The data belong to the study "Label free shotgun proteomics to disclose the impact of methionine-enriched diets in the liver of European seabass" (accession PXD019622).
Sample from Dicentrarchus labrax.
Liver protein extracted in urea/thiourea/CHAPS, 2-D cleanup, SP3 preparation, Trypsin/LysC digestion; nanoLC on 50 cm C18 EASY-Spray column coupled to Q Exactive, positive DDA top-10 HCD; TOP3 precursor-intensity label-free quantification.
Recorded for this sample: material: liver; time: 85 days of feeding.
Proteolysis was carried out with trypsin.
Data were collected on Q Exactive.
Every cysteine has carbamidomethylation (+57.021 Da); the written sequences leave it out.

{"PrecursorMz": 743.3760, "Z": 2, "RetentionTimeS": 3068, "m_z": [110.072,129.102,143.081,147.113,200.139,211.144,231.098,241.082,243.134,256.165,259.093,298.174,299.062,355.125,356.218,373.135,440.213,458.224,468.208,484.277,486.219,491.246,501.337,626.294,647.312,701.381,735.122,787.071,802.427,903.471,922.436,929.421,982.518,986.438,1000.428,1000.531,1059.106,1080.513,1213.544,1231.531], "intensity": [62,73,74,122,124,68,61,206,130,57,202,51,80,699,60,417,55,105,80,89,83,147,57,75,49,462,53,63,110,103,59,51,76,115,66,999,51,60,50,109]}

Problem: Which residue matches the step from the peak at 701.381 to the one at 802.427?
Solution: The peaks are 101.046 apart, matching threonine (T) with residue mass 101.048.

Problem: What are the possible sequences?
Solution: EENLPTTPISEQK, 99%

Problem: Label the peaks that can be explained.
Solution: {"y(1)": 147.113, "y(4)": 491.246, "y(6)": 701.381, "y(7)": 802.427, "y(8)": 903.471, "y(9)": 1000.531, "b(2)": 259.093, "b(3)": 373.135, "b(4)": 486.219, "y(1)-H2O": 129.102, "y(9)-H2O": 982.518, "b(2)-H2O": 241.082, "b(3)-H2O": 355.125, "b(4)-H2O": 468.208, "a(2)": 231.098, "a(4)": 458.224, "LP internal": 211.144, "PIS internal": 298.174}
Another precursor seems to contribute: AALSGTGGM[+15.9949]VGYGMAK (2+, m/z 743.85): b(2) 143.081, b(3) 256.165, y(6) 626.294, y(9) 929.421, y(10) 986.438